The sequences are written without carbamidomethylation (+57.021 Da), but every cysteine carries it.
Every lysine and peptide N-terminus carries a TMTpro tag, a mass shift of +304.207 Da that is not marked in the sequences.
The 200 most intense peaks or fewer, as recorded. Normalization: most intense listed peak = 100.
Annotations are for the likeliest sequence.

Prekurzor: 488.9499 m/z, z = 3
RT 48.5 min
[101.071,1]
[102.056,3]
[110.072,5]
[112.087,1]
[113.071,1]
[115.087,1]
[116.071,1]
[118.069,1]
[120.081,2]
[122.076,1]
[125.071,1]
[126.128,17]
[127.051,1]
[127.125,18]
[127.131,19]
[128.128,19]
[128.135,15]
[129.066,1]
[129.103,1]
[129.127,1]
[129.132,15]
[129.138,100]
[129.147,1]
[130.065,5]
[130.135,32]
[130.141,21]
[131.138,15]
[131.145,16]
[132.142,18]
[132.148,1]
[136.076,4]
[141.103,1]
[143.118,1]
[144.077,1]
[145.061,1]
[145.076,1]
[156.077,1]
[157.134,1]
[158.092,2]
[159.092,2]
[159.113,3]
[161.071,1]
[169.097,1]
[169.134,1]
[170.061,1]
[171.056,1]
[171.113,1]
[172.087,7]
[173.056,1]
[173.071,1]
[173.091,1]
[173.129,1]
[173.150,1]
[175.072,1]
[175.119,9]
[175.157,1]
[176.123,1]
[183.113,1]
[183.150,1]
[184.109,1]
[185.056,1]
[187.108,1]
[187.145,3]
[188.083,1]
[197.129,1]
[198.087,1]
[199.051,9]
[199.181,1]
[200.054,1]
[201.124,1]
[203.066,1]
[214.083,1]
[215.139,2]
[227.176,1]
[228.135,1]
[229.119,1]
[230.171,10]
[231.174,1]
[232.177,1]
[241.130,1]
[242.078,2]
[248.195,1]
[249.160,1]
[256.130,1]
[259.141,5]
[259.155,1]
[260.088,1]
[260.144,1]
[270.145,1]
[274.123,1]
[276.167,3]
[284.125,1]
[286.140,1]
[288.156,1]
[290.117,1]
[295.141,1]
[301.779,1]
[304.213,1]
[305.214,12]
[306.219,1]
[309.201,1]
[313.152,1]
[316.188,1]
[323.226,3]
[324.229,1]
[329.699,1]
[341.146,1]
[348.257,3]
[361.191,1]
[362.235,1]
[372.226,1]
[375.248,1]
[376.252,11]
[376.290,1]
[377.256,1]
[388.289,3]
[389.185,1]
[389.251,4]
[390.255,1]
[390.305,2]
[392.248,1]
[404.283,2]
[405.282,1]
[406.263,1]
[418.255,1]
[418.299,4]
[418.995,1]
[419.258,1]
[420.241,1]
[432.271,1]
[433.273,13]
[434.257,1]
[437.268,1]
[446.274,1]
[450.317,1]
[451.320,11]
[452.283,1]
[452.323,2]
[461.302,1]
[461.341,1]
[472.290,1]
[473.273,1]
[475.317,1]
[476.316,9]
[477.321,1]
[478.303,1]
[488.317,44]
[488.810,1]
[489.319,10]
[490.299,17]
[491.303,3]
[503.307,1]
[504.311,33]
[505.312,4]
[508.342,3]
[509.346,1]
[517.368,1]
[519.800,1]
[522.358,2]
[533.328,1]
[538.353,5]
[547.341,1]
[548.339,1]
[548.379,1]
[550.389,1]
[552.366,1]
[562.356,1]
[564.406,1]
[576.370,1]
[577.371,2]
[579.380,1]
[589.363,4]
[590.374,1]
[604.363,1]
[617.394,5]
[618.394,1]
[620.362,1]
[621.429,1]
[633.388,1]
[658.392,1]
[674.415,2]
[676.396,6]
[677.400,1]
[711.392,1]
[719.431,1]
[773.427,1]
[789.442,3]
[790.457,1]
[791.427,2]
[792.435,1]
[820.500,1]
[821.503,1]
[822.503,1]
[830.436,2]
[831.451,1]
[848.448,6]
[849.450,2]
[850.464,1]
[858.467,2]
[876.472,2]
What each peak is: [(175.119, "y1"), (276.167, "y2"), (389.251, "y3"), (589.363, "y5"), (676.396, "y6"), (791.427, "y7"), (848.448, "y8"), (376.252, "b1"), (433.273, "b2"), (504.311, "b3"), (617.394, "b4"), (674.415, "b5"), (789.442, "b6"), (876.472, "b7"), (158.092, "y1-NH3"), (259.141, "y2-NH3"), (372.226, "y3-NH3"), (472.290, "y4-H2O"), (473.273, "y4-NH3"), (658.392, "y6-H2O"), (329.699, "y6-H2O²⁺"), (830.436, "y8-H2O"), (858.467, "b7-H2O"), (348.257, "a1"), (476.316, "a3"), (101.071, "internal GA-CO"), (129.066, "internal GA"), (143.118, "internal LG-CO"), (145.061, "internal GD-CO"), (159.113, "internal SV-CO"), (169.097, "internal SV-H2O"), (171.113, "internal LG"), (173.056, "internal GD"), (173.129, "internal VT-CO"), (175.072, "internal DS-CO"), (183.113, "internal VT-H2O"), (185.056, "internal DS-H2O"), (187.108, "internal SV"), (187.145, "internal TI-CO"), (197.129, "internal TI-H2O"), (201.124, "internal VT"), (203.066, "internal DS"), (215.139, "internal TI"), (242.078, "internal GDS-H2O"), (260.088, "internal GDS"), (270.145, "internal SVT-H2O"), (286.140, "internal LGD"), (288.156, "internal SVT"), (316.188, "internal TIT"), (112.087, "imm(R-NH3)"), (305.214, "intact tag"), (126.128, "reporter"), (127.125, "reporter"), (127.131, "reporter"), (128.128, "reporter"), (128.135, "reporter"), (129.127, "reporter"), (129.132, "reporter"), (129.138, "reporter"), (130.135, "reporter"), (130.141, "reporter"), (131.138, "reporter"), (131.145, "reporter"), (132.142, "reporter"), (132.148, "reporter"), (176.123, "y1 M+1"), (260.144, "y2-NH3 M+1"), (306.219, "intact tag M+1"), (377.256, "b1 M+1"), (390.255, "y3 M+1"), (477.321, "a3 M+1"), (505.312, "b3 M+1"), (618.394, "b4 M+1"), (677.400, "y6 M+1"), (792.435, "y7 M+1"), (849.450, "y8 M+1")]
Best candidate: AGALGDSVTITR, 99%
Formula: C56[13C]7H110N16[15N]2O21
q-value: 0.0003
Order taken from the database: V8-T9

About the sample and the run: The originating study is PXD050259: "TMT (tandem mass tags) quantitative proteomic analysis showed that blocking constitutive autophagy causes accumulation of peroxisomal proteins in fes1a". The origin of the sample is Arabidopsis thaliana. Conditions of this sample: material: seedlings; medium: MS solid medium. Proteins were digested with trypsin. Instrument used: Q Exactive HF. Fragmentation used: HCD.